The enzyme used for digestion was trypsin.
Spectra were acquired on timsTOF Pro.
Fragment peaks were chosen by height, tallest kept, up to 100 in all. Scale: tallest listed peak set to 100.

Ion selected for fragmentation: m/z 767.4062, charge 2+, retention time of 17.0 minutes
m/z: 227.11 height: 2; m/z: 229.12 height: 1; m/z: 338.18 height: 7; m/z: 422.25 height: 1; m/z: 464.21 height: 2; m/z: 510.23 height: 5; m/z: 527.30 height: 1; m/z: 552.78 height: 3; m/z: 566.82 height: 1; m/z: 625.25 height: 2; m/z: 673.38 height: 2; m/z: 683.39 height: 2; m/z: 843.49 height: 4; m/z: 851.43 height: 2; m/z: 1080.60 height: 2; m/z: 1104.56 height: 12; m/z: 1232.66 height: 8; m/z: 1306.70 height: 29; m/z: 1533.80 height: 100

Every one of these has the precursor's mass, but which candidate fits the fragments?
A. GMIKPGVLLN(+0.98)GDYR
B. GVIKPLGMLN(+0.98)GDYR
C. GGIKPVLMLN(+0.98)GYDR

A.

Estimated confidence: 0.99
Annotation: y2 = 338.18; y4 = 510.23; b5 = 527.30; y10^2 = 552.78; y5 = 625.25; y12^2 = 673.38; b7 = 683.39; y7 = 851.43; y10 = 1104.56; y11 = 1232.66; p = 1533.80